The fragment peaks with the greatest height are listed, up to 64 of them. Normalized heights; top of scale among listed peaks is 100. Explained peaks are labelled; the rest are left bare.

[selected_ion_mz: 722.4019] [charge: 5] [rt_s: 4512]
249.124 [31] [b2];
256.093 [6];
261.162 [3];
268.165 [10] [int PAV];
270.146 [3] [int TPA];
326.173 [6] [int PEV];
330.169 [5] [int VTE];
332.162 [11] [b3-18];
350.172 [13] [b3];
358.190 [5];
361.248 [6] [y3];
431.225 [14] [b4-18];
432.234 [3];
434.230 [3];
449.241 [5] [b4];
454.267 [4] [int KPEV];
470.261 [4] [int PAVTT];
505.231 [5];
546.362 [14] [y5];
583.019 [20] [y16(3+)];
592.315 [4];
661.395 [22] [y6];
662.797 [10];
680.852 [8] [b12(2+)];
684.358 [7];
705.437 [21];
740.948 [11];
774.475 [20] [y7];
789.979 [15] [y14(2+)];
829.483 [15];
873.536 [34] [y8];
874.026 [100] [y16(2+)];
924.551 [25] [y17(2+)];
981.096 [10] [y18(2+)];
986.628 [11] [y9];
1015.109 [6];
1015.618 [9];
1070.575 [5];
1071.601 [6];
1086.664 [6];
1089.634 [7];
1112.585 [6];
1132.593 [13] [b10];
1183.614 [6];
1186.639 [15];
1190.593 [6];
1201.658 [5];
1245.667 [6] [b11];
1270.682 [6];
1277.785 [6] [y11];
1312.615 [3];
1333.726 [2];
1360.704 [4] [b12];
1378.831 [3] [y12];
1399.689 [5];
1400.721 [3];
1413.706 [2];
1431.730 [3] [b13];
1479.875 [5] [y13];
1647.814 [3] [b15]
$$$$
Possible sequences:
1) TFTVTEKPEVIDASELTPAVTTYKLVIN[+0.9840]GKTLK (0.98)
Modified residues: deamidation on N28
Theoretical neutral mass: 3606.9648 Da
Precursor mass error: +2.3 ppm
Backbone bonds with an ion: 20 of 32
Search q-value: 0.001
Species: Streptococcus sp.
Observed mass: 3606.973 Da

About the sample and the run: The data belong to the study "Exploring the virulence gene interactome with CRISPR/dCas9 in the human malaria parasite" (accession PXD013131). The material is from Plasmodium falciparum 3D7. The sample: strain: 3D7. The proteins underwent trypsin digestion. Fragmentation by HCD; spectra measured on Q Exactive HF-X.